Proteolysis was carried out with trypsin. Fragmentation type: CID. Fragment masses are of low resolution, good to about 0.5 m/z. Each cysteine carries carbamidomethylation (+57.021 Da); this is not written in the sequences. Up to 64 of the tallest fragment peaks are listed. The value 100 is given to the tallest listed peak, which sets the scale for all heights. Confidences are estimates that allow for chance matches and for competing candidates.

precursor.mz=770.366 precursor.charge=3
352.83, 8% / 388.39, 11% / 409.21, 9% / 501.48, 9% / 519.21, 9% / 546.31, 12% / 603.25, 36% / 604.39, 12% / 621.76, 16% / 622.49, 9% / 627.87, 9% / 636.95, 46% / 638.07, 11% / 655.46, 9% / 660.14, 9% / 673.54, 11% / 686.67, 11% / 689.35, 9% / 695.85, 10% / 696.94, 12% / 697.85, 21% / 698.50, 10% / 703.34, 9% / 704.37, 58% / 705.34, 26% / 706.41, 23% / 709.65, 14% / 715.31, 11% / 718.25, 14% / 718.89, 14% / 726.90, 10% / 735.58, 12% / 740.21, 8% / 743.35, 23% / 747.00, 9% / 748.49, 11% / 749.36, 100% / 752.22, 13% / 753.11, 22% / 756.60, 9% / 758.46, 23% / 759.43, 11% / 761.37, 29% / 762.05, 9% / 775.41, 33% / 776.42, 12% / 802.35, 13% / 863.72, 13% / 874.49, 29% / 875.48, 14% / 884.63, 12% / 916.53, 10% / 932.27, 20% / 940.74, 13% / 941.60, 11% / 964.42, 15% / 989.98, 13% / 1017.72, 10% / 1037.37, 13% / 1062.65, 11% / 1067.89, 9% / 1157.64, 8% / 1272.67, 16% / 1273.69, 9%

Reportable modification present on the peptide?
Yes, this peptide has oxidation on M7.

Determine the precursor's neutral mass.
Using (m/z − 1.00728) × 3, the mass is 2308.076 Da.

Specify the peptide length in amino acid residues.
Its length is 21 residues.

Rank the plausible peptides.
AFLDHAM[Oxidation]NLGADYVATGHYAR
P(correct): 0.99

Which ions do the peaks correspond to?
409.21 [y_3]; 546.31 [y_4]; 603.25 [y_5]; 704.37 [y_6]; 352.83 [y_6^2+]; 775.41 [y_7]; 388.39 [y_7^2+]; 874.49 [y_8]; 863.72 [y_16^2+]; 932.27 [y_17^2+]; 655.46 [b_6]; 802.35 [b_7]; 916.53 [b_8]; 1157.64 [b_11]; 1272.67 [b_12]; 636.95 [b_12^2+]; 718.25 [b_13^2+]; 604.39 [y_5 isotope]; 705.34 [y_6 isotope]; 776.42 [y_7 isotope]; 875.48 [y_8 isotope]; 1273.69 [b_12 isotope]

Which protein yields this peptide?
tRNA-specific 2-thiouridylase MnmA (mnmA, A6QHG3), residues 110 to 130.

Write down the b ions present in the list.
b6, b7, b8, b11, b12 and b13.

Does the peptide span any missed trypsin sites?
Missed sites: 0.